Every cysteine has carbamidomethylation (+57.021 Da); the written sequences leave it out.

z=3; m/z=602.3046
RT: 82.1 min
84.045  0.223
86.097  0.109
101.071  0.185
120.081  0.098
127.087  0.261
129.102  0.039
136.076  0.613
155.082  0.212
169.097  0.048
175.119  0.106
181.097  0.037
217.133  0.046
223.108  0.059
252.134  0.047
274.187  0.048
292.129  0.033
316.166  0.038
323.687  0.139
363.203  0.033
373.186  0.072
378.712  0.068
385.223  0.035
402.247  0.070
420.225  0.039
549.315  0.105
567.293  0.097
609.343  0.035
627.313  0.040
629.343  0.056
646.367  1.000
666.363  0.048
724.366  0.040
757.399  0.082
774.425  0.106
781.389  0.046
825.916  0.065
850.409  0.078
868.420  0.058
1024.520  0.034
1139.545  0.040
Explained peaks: imm(Q-NH3) 84.045, imm(Q) 101.071, imm(F) 120.081, a2 127.087, imm(Y) 136.076, b2 155.082, int PA 169.097, y1 175.119, b3 252.134, y2 274.187, int YQ 292.129, int PAF 316.166, y5++ 323.687, int PPPA 363.203, int QPF 373.186, y3-NH3 385.223, y3 402.247, b5 420.225, y4 549.315, b6 567.293, int PPPAFV 609.343, int PPAFVD 627.313, y5-NH3 629.343, y5 646.367, b7 666.363, y6-NH3 757.399, y6 774.425, b8 781.389, y14++ 825.916, b9-H2O 850.409, b9 868.420, y8 1024.520, y9 1139.545
ID: GPPPAFVDSYQPFQVR
Est. probability: 0.99
Next best: none found
Bonds covered: 13 of 15
Precursor neutral mass: 1803.892 Da
Order not shown by the fragments: G1-P2, P4-A5

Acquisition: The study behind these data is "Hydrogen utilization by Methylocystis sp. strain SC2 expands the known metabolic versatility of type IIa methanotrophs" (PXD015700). Sample origin: Methylocystis hydrogenophila. The digesting enzyme was trypsin. MS/MS acquired on Q Exactive.